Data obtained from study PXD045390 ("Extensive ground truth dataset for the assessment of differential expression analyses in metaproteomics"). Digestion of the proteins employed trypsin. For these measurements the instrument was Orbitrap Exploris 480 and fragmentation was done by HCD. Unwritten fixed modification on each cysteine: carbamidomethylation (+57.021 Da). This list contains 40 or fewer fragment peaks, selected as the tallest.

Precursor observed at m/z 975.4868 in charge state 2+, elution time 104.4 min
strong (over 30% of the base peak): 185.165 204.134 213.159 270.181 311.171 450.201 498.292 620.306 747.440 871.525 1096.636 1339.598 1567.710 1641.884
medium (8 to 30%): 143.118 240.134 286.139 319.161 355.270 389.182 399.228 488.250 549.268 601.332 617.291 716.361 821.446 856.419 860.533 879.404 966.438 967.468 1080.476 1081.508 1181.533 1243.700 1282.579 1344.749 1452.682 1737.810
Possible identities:
#1 VIGIDLGTTNSCVAVMDGK (confidence 99%)
Modified residues: only the fixed ones
Formula: C81H140N22O29S2
Precursor mass error: -0.4 ppm
Share of listed intensity explained: 53%
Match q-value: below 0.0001
Order taken from the database: V1-I2, C12-V13, G18-K19
Labelled peaks: 185.165 a2, 204.134 y2, 213.159 b2, 270.181 b3, 286.139 internal GID, 319.161 y3, 450.201 y4, 498.292 b5, 549.268 y5, 620.306 y6, 879.404 y8, 966.438 y9, 1080.476 y10, 1181.533 y11, 1282.579 y12, 1339.598 y13, 1452.682 y14, 1567.710 y15, 1737.810 y17